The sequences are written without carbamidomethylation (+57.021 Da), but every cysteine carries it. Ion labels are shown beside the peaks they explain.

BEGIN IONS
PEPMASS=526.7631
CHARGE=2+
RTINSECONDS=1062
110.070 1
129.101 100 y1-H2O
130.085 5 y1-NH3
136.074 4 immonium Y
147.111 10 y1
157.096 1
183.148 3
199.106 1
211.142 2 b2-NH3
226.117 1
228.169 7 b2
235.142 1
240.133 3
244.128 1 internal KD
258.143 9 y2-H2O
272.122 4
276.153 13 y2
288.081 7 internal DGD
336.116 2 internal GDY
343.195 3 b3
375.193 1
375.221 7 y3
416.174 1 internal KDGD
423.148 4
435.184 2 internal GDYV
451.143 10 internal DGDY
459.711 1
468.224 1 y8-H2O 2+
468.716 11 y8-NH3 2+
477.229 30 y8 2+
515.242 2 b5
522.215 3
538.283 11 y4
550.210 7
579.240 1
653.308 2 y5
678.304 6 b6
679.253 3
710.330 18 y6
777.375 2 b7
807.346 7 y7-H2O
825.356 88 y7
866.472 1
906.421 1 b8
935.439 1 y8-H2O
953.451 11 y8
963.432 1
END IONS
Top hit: VKDGDYVEK (0.99)
Chemical formula: C46H73N11O17; Theoretical neutral mass: 1051.5186 Da; Precursor error: -6.6 ppm; Matched intensity: 91%; Bonds covered: 8 of 8; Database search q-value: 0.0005; Protein match: Dihydrolipoyllysine-residue succinyltransferase component of 2-oxoglutarate dehydrogenase complex (Fjoh_1255, A5FKI1); Species: Flavobacterium johnsoniae; Neutral mass: 1051.512 Da; Cleavage: one end was not made by the enzyme

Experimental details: The sample comes from Flavobacterium johnsoniae UW101. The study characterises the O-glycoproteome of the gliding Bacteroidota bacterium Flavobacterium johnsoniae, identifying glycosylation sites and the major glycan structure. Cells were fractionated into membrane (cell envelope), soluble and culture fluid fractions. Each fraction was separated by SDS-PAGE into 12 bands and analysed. Sample conditions: strain: UW101; material: soluble fraction; extract: SDS-PAGE gel bands, trypsin digest. The protease used was trypsin. The measurements were made on Orbitrap Fusion Lumos.